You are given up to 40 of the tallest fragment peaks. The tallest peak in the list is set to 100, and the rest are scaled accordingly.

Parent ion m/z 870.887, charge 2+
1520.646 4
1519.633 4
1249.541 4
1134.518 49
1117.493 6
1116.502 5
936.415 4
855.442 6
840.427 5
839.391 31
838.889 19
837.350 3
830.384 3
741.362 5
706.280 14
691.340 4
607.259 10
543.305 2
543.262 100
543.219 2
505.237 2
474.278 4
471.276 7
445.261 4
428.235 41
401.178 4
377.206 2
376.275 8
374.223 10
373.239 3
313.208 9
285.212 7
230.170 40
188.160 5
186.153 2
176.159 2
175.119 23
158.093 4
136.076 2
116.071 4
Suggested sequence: [TMT6plex]-M[Oxidation]DDPTVNW[Dioxidation]SNER (0.85)
Chemical formula: C68[13C]4H110N19[15N]O28S; Calculated mass: 1739.7624 Da; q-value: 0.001
Ion assignments: {"175.12": "y1", "505.24": "y4", "837.35": "y6", "936.42": "y7", "1134.52": "y9", "1249.54": "y10", "377.21": "b1", "607.26": "b3", "158.09": "y1-NH3", "401.18": "y3-NH3", "706.28": "y5-NH3", "1116.50": "y9-H2O", "1117.49": "y9-NH3", "428.24": "b2-CH4SO", "543.26": "b3-CH4SO", "741.36": "b5-CH4SO", "840.43": "b6-CH4SO", "838.89": "precursor-CH4SO^2", "230.17": "whole tag", "839.39": "precursor-CH4SO^2 isotope"}

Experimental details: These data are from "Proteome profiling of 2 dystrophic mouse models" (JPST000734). The biological material was derived from Mus musculus. Sample conditions: strain: C57BL/6 background; material: tibialis anterior muscle; health: mixed: healthy and Duchenne muscular dystrophy models; multiplexed genotypes: wild type, mdx, mdx52 (3 mice each); fraction: IEF fraction 09. The protease here was trypsin. Peptides were fragmented with HCD and the spectra were recorded on Q Exactive.